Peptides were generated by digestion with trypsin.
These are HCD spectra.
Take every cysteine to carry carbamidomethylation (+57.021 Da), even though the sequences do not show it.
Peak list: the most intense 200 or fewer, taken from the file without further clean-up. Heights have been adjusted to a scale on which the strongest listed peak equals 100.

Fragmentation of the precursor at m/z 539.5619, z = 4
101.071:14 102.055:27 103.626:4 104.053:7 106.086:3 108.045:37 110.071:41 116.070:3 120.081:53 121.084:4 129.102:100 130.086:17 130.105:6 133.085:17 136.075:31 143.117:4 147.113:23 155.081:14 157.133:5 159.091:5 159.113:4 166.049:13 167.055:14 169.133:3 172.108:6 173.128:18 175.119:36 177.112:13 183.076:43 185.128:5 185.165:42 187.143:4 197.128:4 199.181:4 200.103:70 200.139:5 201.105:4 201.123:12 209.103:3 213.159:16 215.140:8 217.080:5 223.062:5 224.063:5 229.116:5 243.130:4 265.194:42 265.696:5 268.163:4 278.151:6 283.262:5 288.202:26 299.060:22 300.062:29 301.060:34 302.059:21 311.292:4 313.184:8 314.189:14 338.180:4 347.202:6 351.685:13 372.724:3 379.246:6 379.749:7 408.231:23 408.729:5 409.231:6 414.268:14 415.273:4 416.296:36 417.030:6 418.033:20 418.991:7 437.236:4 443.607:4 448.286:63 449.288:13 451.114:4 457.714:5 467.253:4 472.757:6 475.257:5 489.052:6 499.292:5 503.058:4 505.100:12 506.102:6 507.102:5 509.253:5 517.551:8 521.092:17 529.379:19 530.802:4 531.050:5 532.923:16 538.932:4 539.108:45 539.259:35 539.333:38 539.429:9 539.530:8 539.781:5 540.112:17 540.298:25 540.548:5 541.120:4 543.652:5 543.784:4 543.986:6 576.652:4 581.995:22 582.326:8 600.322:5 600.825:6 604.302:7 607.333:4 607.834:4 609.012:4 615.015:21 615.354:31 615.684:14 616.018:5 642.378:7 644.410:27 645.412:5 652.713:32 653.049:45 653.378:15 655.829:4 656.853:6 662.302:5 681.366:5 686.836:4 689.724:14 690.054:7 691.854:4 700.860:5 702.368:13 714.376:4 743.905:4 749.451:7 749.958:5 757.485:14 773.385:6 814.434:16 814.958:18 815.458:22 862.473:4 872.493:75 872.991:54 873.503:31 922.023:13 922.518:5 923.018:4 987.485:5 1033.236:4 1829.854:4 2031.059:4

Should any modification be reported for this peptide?
Negative.

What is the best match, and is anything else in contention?
* AQLVDMKRLEVDIDIKIR (0.99)

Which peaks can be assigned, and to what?
* 175.119 = y(1)
* 288.202 = y(2)
* 416.296 = y(3)
* 529.379 = y(4)
* 265.194 = y(4)(2+)
* 644.410 = y(5)
* 757.485 = y(6)
* 379.246 = y(6)(2+)
* 749.451 = y(12)(2+)
* 543.652 = y(13)(3+)
* 872.493 = y(14)(2+)
* 581.995 = y(14)(3+)
* 922.023 = y(15)(2+)
* 615.015 = y(15)(3+)
* 652.713 = y(16)(3+)
* 200.103 = b(2)
* 313.184 = b(3)
* 200.139 = y(3)-NH3(2+)
* 314.189 = y(5)-NH3(2+)
* 183.076 = b(2)-NH3
* 172.108 = a(2)
* 101.071 = immonium Q
* 102.055 = immonium E
* 104.053 = immonium M
* 201.105 = b(2) M+1
* 265.696 = y(4)(2+) M+1
* 543.986 = y(13)(3+) M+1
* 582.326 = y(14)(3+) M+1
* 615.354 = y(15)(3+) M+1
* 615.684 = y(15)(3+) M+2
* 616.018 = y(15)(3+) M+3
* 645.412 = y(5) M+1
* 653.049 = y(16)(3+) M+1
* 653.378 = y(16)(3+) M+2
* 749.958 = y(12)(2+) M+1
* 872.991 = y(14)(2+) M+1
* 922.518 = y(15)(2+) M+1
* 923.018 = y(15)(2+) M+2

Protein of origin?
Fibrinogen alpha chain (FGA, P02671), residues 161 to 178.

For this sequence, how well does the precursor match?
Error -0.4 ppm vs. calculated m/z 539.5621.

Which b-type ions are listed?
b2 and b3.

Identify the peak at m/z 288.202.
The m/z 288.202 peak is y(2), meaning the last 2 residues (IR), charge 1+.